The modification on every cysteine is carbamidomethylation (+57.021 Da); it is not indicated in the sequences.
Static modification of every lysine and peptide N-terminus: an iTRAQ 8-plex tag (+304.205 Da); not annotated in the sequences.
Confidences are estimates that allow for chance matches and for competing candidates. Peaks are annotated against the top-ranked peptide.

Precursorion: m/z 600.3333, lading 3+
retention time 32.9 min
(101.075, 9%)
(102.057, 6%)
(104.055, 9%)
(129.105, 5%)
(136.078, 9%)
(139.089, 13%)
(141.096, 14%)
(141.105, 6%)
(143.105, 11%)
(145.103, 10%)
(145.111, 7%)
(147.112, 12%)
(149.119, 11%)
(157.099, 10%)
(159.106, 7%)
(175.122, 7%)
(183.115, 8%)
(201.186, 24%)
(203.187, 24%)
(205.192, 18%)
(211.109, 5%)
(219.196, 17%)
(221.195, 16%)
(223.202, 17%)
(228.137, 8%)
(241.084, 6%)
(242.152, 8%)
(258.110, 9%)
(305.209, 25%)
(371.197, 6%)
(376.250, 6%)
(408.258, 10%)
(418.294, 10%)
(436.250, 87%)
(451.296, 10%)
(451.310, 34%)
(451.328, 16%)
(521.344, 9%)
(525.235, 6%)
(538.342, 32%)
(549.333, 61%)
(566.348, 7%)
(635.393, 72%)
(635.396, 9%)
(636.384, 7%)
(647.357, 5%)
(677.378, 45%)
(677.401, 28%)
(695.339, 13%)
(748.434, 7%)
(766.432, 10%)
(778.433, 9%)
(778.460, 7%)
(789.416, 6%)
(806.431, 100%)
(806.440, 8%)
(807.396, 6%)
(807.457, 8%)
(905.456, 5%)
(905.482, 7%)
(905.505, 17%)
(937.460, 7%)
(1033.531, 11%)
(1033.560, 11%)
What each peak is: 104.055: imm(M); 305.209: cleaved tag; 408.258: a1; 436.250: b1; 451.310: y1; 521.344: a2; 538.342: y2; 549.333: b2; 635.396: y3; 677.401: b3; 748.434: y4-H2O; 766.432: y4; 778.433: a4; 789.416: b4-NH3; 806.440: b4; 905.505: b5; 1033.560: b6
Candidate: MLQEVQMPSK
Confidence: secure
Mods: only the fixed ones
Elemental formula: C64[13C]14H135N19[15N]2O22S2
Bonds covered: 9 of 9
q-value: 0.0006
Protein match: Dipeptidyl peptidase 4 (DPP4, Q9N2I7)
Species: Felis catus
Measured neutral mass: 1797.978 Da
Order not shown by the fragments: none

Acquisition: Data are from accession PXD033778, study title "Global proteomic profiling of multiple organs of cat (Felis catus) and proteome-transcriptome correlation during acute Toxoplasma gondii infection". Sample origin: Felis catus. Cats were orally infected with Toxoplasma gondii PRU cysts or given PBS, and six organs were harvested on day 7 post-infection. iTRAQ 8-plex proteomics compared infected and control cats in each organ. Sample conditions: time: 7 days post-infection. Proteins were proteolysed with trypsin. Source instrument: TripleTOF 5600.